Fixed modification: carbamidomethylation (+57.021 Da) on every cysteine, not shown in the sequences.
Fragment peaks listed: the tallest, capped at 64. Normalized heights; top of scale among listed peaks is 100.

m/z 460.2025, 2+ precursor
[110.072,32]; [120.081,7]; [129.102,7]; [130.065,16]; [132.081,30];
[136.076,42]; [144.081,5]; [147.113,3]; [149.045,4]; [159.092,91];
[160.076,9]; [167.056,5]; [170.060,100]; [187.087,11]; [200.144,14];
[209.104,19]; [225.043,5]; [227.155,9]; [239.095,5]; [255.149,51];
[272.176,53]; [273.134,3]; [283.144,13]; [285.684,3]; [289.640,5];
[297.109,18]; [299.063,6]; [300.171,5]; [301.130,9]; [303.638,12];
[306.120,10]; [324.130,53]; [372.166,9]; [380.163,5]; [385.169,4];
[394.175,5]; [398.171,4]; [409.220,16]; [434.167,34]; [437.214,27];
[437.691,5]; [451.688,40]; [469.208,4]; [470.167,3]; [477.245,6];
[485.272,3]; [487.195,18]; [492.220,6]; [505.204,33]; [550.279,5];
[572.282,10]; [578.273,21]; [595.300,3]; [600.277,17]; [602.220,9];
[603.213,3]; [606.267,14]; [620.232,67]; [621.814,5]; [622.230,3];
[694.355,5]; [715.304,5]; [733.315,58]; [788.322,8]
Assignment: WLDAHYD (confident)
PTMs: none | Calculated monoisotopic mass: 918.3872 Da | Source protein: BBSome complex member BBS1 (BBS1, Q8NFJ9) | Location: 23-29 | Order taken from the database: Y6-D7
Ions assigned: imm. H 110.072; imm. Y 136.076; imm. W 159.092; AH internal 209.104; a2 272.176; HY-CO internal 273.134; y2 297.109; b2 300.171; HY internal 301.130; DAH internal 324.130; AHY internal 372.166; y3 434.167; LDAH internal 437.214; precursor-NH3^2 451.688; y4-H2O 487.195; y4 505.204; y5-H2O 602.220; y5 620.232; y6-H2O 715.304; y6 733.315

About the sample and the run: The material is from Homo sapiens. The peptide ions were fragmented by HCD.